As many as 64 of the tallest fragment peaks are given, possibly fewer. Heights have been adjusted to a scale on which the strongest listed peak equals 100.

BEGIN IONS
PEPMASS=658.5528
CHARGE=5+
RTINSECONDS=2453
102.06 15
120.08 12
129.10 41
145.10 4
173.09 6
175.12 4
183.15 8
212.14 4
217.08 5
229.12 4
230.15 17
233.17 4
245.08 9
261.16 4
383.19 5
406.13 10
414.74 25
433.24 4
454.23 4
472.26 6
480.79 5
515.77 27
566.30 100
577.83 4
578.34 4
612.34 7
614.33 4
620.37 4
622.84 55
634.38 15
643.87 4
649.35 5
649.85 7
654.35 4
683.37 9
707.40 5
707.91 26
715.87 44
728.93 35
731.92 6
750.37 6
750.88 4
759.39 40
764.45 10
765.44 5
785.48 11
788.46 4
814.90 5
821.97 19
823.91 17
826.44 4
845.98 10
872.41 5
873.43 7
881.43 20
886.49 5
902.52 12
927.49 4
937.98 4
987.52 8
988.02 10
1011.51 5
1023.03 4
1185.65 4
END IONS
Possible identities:
1) TKPIGDAPFKVIFLDESDALTSDAQNALRR | 0.99
PTMs: none
Precursor mass error: +3.8 ppm
Backbone bonds with an ion: 18 of 29
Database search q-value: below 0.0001
Protein match: Replication factor C small subunit (rfcS, Q6M044)
Residues: 93-122
Species: Methanococcus maripaludis
Measured neutral mass: 3287.728 Da
Order not fixed by the main ion series: T1-K2, P3-D6, P8-F9, K10-V11, A24-R29
Interpreted peaks: {"175.12": "y_1", "414.74": "y_7²⁺", "472.26": "y_8²⁺", "515.77": "y_9²⁺", "566.30": "y_10²⁺", "622.84": "y_11²⁺", "715.87": "y_13²⁺", "759.39": "y_14²⁺", "823.91": "y_15²⁺", "881.43": "y_16²⁺", "937.98": "y_17²⁺", "1011.51": "y_18²⁺", "230.15": "b_2", "612.34": "b_6", "683.37": "b_7", "927.49": "b_9", "577.83": "b_11²⁺", "634.38": "b_12²⁺", "707.91": "b_13²⁺", "764.45": "b_14²⁺", "821.97": "b_15²⁺", "886.49": "b_16²⁺", "987.52": "b_18²⁺", "1023.03": "b_19²⁺", "614.33": "y_11-NH3²⁺", "649.35": "y_12-H2O²⁺", "649.85": "y_12-NH3²⁺", "750.88": "y_14-NH3²⁺", "814.90": "y_15-H2O²⁺", "872.41": "y_16-H2O²⁺", "212.14": "b_2-H2O", "217.08": "int. ES", "229.12": "int. LD", "233.17": "int. IF-CO", "245.08": "int. DE", "261.16": "int. IF", "383.19": "int. PIGD", "454.23": "int. PIGDA", "102.06": "imm. E", "120.08": "imm. F", "578.34": "b_11²⁺+i", "988.02": "b_18²⁺+i"}

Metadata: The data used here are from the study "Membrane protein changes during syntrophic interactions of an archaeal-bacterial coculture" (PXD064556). Species listed for the study: Nitratidesulfovibrio vulgaris str. Hildenborough and Methanococcus maripaludis S2. The proteins underwent trypsin digestion. Acquisition details: instrument Orbitrap Exploris 480, fragmentation HCD.